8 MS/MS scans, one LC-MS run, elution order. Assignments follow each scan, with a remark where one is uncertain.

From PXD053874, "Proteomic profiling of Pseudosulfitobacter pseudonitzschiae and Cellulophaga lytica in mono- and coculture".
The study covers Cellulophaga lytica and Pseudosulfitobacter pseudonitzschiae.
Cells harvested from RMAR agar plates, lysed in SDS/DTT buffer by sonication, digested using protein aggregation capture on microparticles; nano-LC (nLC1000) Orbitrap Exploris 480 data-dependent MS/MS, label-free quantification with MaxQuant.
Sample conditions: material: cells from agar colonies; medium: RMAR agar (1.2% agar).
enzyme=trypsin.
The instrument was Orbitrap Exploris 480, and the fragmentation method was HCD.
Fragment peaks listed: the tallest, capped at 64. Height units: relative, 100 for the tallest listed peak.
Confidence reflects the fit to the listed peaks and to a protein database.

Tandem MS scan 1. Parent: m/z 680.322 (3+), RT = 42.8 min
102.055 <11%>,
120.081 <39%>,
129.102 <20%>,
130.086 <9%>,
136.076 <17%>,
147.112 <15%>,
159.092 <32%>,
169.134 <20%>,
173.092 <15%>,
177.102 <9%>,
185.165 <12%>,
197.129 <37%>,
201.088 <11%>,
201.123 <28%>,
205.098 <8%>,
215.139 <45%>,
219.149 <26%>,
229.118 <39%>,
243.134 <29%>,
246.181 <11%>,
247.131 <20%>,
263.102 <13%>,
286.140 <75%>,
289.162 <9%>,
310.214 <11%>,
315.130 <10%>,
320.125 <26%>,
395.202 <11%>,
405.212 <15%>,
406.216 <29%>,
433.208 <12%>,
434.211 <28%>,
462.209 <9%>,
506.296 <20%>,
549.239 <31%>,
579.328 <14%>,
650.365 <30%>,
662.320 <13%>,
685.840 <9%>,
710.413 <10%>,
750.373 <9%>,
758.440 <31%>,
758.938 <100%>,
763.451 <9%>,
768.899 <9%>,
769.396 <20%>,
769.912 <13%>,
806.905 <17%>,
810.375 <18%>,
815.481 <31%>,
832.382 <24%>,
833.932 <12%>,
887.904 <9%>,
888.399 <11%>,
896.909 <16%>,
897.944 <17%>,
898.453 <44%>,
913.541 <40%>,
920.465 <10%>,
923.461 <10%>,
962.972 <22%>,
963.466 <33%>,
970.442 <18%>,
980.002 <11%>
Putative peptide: VFEPVALEAIYSTDYQR with a calcium ion in place of two protons (+37.947 Da); the site is not settled [35%]
Fragment ions: y14(2+) = 832.382; y15(2+) = 896.909; y16(2+) = 970.442; y15-H2O(2+) = 887.904; y15-NH3(2+) = 888.399; a2 = 219.149; immonium E = 102.055; immonium F = 120.081; immonium Y = 136.076

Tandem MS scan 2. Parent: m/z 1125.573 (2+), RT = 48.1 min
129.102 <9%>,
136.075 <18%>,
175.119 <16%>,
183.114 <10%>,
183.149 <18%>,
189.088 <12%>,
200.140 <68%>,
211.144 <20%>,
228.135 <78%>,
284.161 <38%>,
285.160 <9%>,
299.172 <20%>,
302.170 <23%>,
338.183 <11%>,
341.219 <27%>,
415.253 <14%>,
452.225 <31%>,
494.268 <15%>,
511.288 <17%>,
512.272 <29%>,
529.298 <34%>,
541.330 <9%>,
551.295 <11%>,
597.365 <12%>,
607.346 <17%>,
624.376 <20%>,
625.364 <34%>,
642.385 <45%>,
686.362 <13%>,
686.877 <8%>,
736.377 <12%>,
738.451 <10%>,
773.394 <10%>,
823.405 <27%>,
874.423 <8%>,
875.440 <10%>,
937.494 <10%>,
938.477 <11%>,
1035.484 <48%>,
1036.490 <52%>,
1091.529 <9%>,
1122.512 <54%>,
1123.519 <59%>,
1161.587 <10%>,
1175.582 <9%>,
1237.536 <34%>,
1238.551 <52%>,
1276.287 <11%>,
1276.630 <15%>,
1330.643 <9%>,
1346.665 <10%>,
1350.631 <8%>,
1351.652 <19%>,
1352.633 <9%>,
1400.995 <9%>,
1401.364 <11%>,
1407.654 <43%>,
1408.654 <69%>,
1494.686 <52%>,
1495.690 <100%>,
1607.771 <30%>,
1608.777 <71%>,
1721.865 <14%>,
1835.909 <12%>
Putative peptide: TSILNILSGLDSPDSGQVNYR via the M+1 peak [80%]
Fragment ions: y1 = 175.119; y2 = 338.183; y3 = 452.225; y4 = 551.295; y6 = 736.377; y7 = 823.405; y9 = 1035.484; y10 = 1122.512; y11 = 1237.536; y12 = 1350.631; y13 = 1407.654; y14 = 1494.686; y15 = 1607.771; b2 = 189.088; b3 = 302.170; b4 = 415.253; b5 = 529.298; b6 = 642.385; b3-H2O = 284.161; b5-H2O = 511.288; b5-NH3 = 512.272; b6-H2O = 624.376; b6-NH3 = 625.364; b7-NH3 = 738.451; internal-LN-CO = 200.140; internal-LN = 228.135; internal-ILN = 341.219; immonium Y = 136.075; y9 M+1 = 1036.490; y10 M+1 = 1123.519; y13 M+1 = 1408.654; y14 M+1 = 1495.690; y15 M+1 = 1608.777

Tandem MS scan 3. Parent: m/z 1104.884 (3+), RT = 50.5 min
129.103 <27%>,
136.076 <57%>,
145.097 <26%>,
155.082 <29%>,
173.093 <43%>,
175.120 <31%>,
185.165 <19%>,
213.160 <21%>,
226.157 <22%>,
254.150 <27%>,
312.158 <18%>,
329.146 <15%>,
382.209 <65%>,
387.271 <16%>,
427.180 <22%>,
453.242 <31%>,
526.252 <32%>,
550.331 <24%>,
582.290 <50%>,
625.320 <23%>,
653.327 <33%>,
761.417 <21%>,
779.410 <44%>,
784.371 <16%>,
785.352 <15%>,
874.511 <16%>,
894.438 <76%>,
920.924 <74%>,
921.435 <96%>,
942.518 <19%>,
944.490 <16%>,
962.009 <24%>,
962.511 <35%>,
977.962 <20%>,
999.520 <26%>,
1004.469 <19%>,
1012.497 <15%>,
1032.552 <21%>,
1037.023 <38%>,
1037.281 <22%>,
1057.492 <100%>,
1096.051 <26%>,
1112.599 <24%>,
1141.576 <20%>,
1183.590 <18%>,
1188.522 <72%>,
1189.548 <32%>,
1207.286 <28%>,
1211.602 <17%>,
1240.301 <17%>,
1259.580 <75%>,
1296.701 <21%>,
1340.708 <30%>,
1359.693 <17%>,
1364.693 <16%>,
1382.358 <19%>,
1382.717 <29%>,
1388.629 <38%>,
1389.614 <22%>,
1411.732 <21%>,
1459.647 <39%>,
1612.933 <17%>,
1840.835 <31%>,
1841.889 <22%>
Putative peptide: VLLNASYLGTYYLPGVQAEAMYDNDYLVR via the M+1 peak [99%]
Fragment ions: y1 = 175.120; y3 = 387.271; y4 = 550.331; y6 = 779.410; y7 = 894.438; y8 = 1057.492; y9 = 1188.522; y10 = 1259.580; y11 = 1388.629; y12 = 1459.647; y16 = 1840.835; y16(2+) = 920.924; b2 = 213.160; b7 = 761.417; b8 = 874.511; b10 = 1032.552; y13-H2O(2+) = 785.352; b12-H2O = 1340.708; a2 = 185.165; internal-PG = 155.082; internal-PGV = 254.150; internal-QAE = 329.146; internal-PGVQ = 382.209; internal-PGVQA = 453.242; internal-PGVQAE = 582.290; immonium Y = 136.076

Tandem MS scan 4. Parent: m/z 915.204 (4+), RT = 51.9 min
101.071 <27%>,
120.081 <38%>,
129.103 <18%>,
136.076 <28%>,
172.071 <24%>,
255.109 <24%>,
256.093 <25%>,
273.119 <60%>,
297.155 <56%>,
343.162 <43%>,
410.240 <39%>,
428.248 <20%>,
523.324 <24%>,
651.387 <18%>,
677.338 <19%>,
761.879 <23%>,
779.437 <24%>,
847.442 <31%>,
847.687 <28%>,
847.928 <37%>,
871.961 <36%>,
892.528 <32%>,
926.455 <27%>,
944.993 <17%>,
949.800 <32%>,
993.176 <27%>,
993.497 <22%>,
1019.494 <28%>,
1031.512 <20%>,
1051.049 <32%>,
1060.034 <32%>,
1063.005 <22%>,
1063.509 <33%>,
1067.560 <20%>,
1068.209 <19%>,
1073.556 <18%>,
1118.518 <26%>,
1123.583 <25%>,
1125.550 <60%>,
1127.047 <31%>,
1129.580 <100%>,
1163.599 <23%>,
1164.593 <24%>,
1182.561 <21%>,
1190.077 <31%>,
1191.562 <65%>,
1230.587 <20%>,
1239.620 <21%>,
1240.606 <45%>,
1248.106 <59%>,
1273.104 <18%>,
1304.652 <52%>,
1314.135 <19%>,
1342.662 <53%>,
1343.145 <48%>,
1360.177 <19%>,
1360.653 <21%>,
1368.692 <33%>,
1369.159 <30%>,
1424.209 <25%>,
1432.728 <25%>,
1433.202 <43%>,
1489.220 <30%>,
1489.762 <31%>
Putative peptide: LDNLYQNLGFTEMDDFAAGIKSLYNRPYFNK [90%]
Fragment ions: y16(2+) = 944.993; y18(2+) = 1060.034; y19(2+) = 1125.550; y20(2+) = 1190.077; y21(2+) = 1240.606; y22(2+) = 1314.135; y23(2+) = 1342.662; b3 = 343.162; b9 = 1031.512; b24(2+) = 1360.653; y1-H2O = 129.103; y17-H2O(2+) = 993.497; y18-H2O(2+) = 1051.049; immonium Q = 101.071; immonium F = 120.081; immonium Y = 136.076

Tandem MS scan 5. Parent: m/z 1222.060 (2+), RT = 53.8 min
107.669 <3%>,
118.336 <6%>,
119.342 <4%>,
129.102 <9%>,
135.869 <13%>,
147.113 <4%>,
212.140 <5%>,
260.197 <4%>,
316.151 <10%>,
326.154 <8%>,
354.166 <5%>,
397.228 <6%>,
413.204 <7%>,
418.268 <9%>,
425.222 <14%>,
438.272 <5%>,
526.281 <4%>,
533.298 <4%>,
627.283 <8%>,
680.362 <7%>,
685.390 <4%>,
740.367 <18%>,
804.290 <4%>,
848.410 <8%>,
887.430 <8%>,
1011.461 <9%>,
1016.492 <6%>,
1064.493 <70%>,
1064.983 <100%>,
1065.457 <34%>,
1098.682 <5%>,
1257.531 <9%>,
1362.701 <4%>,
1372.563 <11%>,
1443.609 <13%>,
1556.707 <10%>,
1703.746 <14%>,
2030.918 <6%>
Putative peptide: SDLPPMVFLADMDSEDFDASLK [99%]
Fragment ions: y1 = 147.113; y2 = 260.197; y4 = 418.268; y5 = 533.298; y6 = 680.362; y9 = 1011.461; y11 = 1257.531; y12 = 1372.563; y13 = 1443.609; y15 = 1703.746; y18 = 2030.918; y19(2+) = 1064.493; b3 = 316.151; b4 = 413.204; b7 = 740.367; b8 = 887.430; y1-H2O = 129.102; internal-PPM = 326.154; internal-PPMV = 425.222

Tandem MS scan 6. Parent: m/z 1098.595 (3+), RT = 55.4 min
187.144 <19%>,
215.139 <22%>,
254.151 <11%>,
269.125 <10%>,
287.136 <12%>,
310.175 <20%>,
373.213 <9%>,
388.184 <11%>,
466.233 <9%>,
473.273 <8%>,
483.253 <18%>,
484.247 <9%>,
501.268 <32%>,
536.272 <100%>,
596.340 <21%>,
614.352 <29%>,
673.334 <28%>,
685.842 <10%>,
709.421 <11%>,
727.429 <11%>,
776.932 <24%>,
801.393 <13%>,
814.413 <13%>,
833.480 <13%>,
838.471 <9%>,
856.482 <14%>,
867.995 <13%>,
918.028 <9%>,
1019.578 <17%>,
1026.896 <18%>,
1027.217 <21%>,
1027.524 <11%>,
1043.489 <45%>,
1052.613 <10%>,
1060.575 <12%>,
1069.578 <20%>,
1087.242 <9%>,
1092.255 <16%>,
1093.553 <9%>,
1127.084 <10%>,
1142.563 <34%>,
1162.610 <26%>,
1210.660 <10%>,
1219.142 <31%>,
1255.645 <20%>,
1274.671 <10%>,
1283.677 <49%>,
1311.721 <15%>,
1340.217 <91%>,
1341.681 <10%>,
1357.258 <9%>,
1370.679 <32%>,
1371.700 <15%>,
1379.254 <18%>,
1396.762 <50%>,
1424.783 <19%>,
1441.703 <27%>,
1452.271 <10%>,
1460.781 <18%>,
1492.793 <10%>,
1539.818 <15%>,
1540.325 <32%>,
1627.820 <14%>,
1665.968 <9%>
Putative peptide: LTGTQIIELADRLQISVADLVNQQHPEYK via the M+1 peak [99%]
Fragment ions: y2 = 310.175; y4 = 536.272; y5 = 673.334; y6 = 801.393; y8 = 1043.489; y9 = 1142.563; y10 = 1255.645; y11 = 1370.679; y11(2+) = 685.842; y12 = 1441.703; y14 = 1627.820; y14(2+) = 814.413; y18(2+) = 1069.578; y19(2+) = 1127.084; y20(2+) = 1162.610; y21(2+) = 1219.142; y22(2+) = 1283.677; y23(2+) = 1340.217; y24(2+) = 1396.762; y25(2+) = 1460.781; y27(2+) = 1539.818; b2 = 215.139; b4 = 373.213; b5 = 501.268; b6 = 614.352; b7 = 727.429; b8 = 856.482; b12 = 1311.721; b14(2+) = 776.932; b15 = 1665.968; b15(2+) = 833.480; b19(2+) = 1019.578; b25(2+) = 1379.254; y18-H2O(2+) = 1060.575; y22-H2O(2+) = 1274.671; y25-NH3(2+) = 1452.271; b3-H2O = 254.151; b5-H2O = 483.253; b5-NH3 = 484.247; b6-H2O = 596.340; b7-H2O = 709.421; b8-H2O = 838.471; b16-H2O(2+) = 867.995; b17-NH3(2+) = 918.028; a2 = 187.144; a5 = 473.273; parent-H2O(3+) = 1092.255; internal-GTQ-H2O = 269.125; internal-GTQ = 287.136; internal-TGTQ = 388.184; y27(2+) M+1 = 1540.325

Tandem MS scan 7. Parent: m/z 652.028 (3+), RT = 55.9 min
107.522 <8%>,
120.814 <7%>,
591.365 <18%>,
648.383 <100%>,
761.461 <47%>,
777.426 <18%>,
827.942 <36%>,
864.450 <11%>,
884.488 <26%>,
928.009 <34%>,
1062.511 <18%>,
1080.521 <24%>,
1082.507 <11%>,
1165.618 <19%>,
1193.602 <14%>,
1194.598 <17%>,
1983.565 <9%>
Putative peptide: VSITNVIDESIIGGFVLR and a sodium ion in place of a proton (+21.982 Da), position not fixed by the fragments [90%]
Fragment ions: y5 = 591.365; y6 = 648.383; y7 = 761.461; y14(2+) = 777.426; y15(2+) = 827.942; y16(2+) = 884.488; y17(2+) = 928.009; b8 = 864.450; b10 = 1080.521; b11 = 1193.602; b10-H2O = 1062.511; a11 = 1165.618; b11 M+1 = 1194.598

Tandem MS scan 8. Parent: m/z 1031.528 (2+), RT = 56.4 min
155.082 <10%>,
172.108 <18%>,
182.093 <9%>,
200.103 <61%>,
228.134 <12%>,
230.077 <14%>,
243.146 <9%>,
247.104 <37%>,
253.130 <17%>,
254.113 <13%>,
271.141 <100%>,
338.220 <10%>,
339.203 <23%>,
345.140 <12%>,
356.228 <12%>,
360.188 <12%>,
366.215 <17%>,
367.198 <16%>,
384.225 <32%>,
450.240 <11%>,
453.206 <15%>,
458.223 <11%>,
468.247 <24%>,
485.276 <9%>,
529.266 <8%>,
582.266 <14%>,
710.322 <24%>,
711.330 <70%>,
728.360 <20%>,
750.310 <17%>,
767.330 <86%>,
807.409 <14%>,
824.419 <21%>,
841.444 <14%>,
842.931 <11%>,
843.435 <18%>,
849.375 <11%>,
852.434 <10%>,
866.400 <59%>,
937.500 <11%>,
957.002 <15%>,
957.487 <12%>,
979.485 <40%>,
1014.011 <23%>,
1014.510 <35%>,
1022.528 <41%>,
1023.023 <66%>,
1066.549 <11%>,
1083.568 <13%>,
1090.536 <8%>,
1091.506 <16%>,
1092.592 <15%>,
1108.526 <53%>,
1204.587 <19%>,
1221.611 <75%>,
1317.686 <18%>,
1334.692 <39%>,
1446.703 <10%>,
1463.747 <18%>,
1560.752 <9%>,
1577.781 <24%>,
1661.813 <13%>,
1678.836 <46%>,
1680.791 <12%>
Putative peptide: QAAITNEILEIVGGAEALNN with a sodium ion in place of a proton (+21.982 Da) (unlocalised) [90%]
Fragment ions: y2 = 247.104; y3 = 360.188; y8 = 767.330; y9 = 866.400; y10 = 979.485; y11 = 1108.526; y12 = 1221.611; y13 = 1334.692; y14 = 1463.747; y15 = 1577.781; y16 = 1678.836; b2 = 200.103; b3 = 271.141; b4 = 384.225; b5 = 485.276; b7 = 728.360; b8 = 841.444; b10 = 1083.568; y2-NH3 = 230.077; y8-NH3 = 750.310; y9-NH3 = 849.375; y11-NH3 = 1091.506; y12-NH3 = 1204.587; y14-NH3 = 1446.703; y15-NH3 = 1560.752; y16-NH3 = 1661.813; b2-H2O = 182.093; b3-H2O = 253.130; b3-NH3 = 254.113; b4-H2O = 366.215; b4-NH3 = 367.198; b5-NH3 = 468.247; b7-NH3 = 711.330; b8-NH3 = 824.419; b9-NH3 = 937.500; b10-NH3 = 1066.549; a2 = 172.108; a3 = 243.146; a4 = 356.228; parent-H2O(2+) = 1022.528; parent-NH3(2+) = 1023.023; internal-LN = 228.134; internal-TNE = 345.140; internal-ITNE = 458.223